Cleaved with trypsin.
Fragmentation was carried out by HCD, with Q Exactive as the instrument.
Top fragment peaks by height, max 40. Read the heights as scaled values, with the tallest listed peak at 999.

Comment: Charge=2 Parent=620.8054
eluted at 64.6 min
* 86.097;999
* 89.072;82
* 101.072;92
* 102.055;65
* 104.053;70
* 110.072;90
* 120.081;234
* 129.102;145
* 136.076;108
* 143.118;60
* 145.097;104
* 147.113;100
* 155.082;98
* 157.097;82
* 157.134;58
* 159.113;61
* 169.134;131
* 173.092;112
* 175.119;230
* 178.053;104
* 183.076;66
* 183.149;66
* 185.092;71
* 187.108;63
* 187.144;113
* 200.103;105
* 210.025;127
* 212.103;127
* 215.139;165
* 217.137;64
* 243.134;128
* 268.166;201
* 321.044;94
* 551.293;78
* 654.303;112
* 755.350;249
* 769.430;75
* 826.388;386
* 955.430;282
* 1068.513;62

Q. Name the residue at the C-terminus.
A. It is arginine (R).

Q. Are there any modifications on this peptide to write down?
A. No, nothing to report.

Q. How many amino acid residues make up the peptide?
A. Residue count: 11.

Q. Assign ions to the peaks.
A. 175.119 = y1; 551.293 = y4; 654.303 = y5; 755.350 = y6; 826.388 = y7; 955.430 = y8; 1068.513 = y9; 173.092 = b2; 155.082 = b2-H2O; 268.166 = b3-H2O; 145.097 = a2; 187.144 = internal TL-CO; 215.139 = internal TL; 243.134 = internal LE; 86.097 = immonium L/I; 101.072 = immonium Q; 102.055 = immonium E; 120.081 = immonium F

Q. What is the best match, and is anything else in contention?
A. ATLEATCFQTR (0.99)

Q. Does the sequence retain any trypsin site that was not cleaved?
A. No site was missed.

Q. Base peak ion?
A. The peak at m/z 86.097 comes from immonium L/I, that is, the immonium ion of leucine or isoleucine.